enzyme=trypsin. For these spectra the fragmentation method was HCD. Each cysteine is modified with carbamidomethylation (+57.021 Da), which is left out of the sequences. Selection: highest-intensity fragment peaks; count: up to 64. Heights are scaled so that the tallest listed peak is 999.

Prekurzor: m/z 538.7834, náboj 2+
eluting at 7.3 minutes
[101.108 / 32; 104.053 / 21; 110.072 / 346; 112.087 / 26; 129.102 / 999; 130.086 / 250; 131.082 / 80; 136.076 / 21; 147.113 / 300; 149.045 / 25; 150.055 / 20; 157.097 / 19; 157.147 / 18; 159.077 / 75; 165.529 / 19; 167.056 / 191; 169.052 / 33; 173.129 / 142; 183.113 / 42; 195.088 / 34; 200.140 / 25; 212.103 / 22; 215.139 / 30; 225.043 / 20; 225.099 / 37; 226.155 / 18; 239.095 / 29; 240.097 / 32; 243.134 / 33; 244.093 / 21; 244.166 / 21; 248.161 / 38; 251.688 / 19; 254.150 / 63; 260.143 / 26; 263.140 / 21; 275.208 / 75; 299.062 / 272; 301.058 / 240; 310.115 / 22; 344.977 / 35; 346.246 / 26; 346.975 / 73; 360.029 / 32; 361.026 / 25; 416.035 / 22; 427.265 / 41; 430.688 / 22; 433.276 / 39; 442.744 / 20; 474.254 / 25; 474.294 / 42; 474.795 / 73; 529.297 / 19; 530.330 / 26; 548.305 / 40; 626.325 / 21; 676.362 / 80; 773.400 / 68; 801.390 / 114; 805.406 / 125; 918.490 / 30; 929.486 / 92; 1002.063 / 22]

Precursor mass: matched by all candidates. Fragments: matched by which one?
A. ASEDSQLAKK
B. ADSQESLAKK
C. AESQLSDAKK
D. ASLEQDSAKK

Final answer: D, ASLEQDSAKK. Matches (b and y ions) = 5 for A, 3 for B, 4 for C and 9 for D.

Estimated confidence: near certain
Marked peaks: 147.113: y1, 275.208: y2, 346.246: y3, 433.276: y4, 548.305: y5, 676.362: y6, 805.406: y7, 918.490: y8, 159.077: b2, 129.102: y1-H2O, 130.086: y1-NH3, 254.150: b3-H2O, 131.082: a2, 244.166: a3, 101.108: imm(K)